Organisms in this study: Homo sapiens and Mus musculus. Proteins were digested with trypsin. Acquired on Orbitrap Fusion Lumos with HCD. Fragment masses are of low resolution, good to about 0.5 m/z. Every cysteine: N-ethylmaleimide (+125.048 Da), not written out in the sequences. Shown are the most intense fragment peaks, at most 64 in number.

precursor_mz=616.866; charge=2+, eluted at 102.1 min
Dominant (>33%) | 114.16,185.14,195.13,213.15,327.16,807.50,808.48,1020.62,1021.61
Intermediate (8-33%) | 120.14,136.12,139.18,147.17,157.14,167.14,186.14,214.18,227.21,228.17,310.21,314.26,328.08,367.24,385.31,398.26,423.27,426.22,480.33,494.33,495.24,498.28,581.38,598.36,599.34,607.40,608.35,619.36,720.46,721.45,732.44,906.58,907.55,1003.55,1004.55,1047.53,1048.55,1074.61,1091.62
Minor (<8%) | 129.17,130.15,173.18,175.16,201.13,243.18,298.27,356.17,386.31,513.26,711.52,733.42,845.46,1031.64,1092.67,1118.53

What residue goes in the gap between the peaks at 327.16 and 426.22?
A residue mass of 99.07, that of valine (V), matches the observed gap of 99.06.

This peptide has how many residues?
Number of residues: 11.

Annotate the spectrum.
ion	m/z
y1 +K	147.17
y2 +Y	310.21
y3 +L	423.27
y4 +A	494.33
y5 +L	607.40
y6 +L	720.46
y7 +S	807.50
y8 +V	906.58
y9 +N	1020.62
y10 +A	1091.62
b2 +[Acetyl]-VA	213.15
b3 +N	327.16
b4 +V	426.22
b5 +S	513.26
y1-H2O	129.17
y9-NH3	1003.55
y10-NH3	1074.61
b2-H2O	195.13
a1	114.16
a2	185.14
a4	398.26
a6	598.36
a7	711.52
imm Y	136.12
y7 13C	808.48
y8 13C	907.55
y9-NH3 13C	1004.55
y9 13C	1021.61
y10 13C	1092.67

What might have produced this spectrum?
[Acetyl]-VANVSLLALYK
Certainty: 0.85

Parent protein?
Small ribosomal subunit protein uS12 (RPS23, P62266, Homo sapiens), residues 125 to 135.

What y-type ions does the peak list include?
y1, y2, y3, y4, y5, y6, y7, y8, y9 and y10.

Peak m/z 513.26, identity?
Identity of m/z 513.26: b5 - the first 5 residues (VANVS), charge 1+.